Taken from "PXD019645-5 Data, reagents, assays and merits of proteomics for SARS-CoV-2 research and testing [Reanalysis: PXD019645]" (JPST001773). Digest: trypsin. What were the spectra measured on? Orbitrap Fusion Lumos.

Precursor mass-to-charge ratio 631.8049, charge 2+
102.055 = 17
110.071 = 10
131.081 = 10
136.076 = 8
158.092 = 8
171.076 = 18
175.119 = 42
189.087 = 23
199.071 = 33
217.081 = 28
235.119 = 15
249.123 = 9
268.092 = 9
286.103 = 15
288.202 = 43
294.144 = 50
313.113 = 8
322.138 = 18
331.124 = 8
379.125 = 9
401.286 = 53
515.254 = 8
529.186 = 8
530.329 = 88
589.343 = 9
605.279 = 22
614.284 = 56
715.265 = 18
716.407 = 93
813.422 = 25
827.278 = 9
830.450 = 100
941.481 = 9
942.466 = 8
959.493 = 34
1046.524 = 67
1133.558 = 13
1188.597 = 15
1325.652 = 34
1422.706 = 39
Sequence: ESSENWEIIR, high, 99%
Monoisotopic mass: 1261.5939 Da; Precursor mass error: +1.1 ppm; Explained intensity: 69%; Neutral mass: 1261.595 Da
Marked peaks:
ion	m/z
y(6)+	830.45
y(5)+	716.41
y(4)+	530.33
y(8)+	1046.52
y(3)+	401.29
y(2)+	288.20
y(1)+	175.12
y(7)+	959.49
b(2)-H2O+	199.07
b(2)+	217.08
y(6)-NH3+	813.42
a(2)+	189.09
b(6)-H2O+	715.27
a(1)+	102.06
b(3)-H2O+	286.10
y(9)+	1133.56
y(7)-H2O+	941.48
internal-SEN-H2O	313.11
y(8)-NH3++	515.25
b(5)-H2O+	529.19
internal-SEN	331.12
y(1)-NH3+	158.09
y(7)-NH3+	942.47